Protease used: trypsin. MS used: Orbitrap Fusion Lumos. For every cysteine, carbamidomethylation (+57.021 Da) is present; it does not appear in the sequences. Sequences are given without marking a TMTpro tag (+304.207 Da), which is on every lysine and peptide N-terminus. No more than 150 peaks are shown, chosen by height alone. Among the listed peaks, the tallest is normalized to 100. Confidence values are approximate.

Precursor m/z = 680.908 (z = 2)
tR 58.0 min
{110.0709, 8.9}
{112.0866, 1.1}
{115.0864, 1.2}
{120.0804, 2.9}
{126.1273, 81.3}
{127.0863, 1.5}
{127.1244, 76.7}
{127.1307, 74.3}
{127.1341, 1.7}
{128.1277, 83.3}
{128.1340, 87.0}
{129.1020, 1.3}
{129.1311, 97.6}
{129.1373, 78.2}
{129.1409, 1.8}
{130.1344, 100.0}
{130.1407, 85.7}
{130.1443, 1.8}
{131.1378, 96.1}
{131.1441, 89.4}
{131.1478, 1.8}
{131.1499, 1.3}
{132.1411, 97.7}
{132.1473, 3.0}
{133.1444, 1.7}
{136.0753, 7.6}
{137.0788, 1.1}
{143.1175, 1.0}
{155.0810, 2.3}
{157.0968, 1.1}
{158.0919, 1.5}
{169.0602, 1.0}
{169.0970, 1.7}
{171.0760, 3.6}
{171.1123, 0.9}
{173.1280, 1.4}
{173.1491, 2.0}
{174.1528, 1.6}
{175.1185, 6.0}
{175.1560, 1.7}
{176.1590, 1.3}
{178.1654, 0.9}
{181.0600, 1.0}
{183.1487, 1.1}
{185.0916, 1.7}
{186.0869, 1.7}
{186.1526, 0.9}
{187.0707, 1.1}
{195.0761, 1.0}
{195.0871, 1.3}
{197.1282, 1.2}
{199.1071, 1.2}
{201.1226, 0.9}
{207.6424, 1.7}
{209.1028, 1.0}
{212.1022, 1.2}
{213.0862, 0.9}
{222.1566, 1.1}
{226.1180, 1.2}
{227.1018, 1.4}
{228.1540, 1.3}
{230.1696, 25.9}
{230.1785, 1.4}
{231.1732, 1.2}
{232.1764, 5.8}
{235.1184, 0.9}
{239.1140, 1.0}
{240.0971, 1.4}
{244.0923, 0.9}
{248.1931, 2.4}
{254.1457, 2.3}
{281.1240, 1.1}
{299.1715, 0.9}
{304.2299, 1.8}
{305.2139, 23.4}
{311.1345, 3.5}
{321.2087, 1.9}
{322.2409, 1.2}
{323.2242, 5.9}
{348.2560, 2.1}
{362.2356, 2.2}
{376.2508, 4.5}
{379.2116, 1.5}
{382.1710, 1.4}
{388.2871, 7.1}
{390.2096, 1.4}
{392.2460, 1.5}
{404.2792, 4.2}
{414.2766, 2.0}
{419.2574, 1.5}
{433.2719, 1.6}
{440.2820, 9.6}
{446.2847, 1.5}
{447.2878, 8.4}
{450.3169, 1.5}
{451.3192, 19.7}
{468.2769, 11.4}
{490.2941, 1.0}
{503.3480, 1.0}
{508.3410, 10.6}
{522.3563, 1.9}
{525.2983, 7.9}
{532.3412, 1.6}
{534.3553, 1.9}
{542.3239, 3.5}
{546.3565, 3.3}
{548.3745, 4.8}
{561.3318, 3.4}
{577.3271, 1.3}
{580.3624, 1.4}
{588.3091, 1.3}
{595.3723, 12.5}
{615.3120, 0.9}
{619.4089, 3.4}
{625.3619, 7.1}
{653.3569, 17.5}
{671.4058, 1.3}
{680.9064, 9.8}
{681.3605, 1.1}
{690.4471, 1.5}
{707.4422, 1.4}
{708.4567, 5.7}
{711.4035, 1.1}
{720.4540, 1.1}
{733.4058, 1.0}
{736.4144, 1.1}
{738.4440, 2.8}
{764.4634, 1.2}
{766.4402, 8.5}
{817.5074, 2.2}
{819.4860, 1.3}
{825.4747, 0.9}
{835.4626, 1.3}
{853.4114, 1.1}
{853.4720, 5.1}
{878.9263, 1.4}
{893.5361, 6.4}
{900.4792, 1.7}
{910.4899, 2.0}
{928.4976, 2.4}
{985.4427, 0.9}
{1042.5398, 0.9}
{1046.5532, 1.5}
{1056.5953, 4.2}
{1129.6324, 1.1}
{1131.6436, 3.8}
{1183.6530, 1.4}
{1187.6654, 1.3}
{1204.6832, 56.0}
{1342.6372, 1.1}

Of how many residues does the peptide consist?
Residues: 7.

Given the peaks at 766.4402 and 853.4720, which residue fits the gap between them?
The match is serine (S): gap 87.0318, residue mass 87.0320.

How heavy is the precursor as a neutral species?
By the relation M = (m/z − 1.00728) × 2, M is 1359.801 Da.

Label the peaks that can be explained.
{"126.1273": "reporter ion", "127.1244": "reporter ion", "127.1307": "reporter ion", "127.1341": "reporter ion", "128.1277": "reporter ion", "128.1340": "reporter ion", "129.1311": "reporter ion", "129.1373": "reporter ion", "129.1409": "reporter ion", "130.1344": "reporter ion", "130.1407": "reporter ion", "130.1443": "reporter ion", "131.1378": "reporter ion", "131.1441": "reporter ion", "131.1478": "reporter ion", "131.1499": "reporter ion", "132.1411": "reporter ion", "132.1473": "reporter ion", "133.1444": "reporter ion", "136.0753": "imm(Y)", "137.0788": "imm(Y) iso1", "299.1715": "int. GQL", "305.2139": "cleaved tag", "440.2820": "a1", "451.3192": "y1", "468.2769": "b1", "508.3410": "y2", "525.2983": "b2", "595.3723": "y3", "625.3619": "a3", "653.3569": "b3", "680.9064": "prec²⁺", "690.4471": "y4-H2O", "708.4567": "y4", "738.4440": "a4", "766.4402": "b4", "819.4860": "y5-NH3", "825.4747": "a5", "835.4626": "b5-H2O", "853.4720": "b5", "893.5361": "y6", "910.4899": "b6"}

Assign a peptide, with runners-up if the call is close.
YGQLSGK, probability 99%

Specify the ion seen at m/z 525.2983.
The ion observed at m/z 525.2983 is b2. It represents the first 2 residues (YG), charge 1+.

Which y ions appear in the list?
y1, y2, y3, y4 and y6.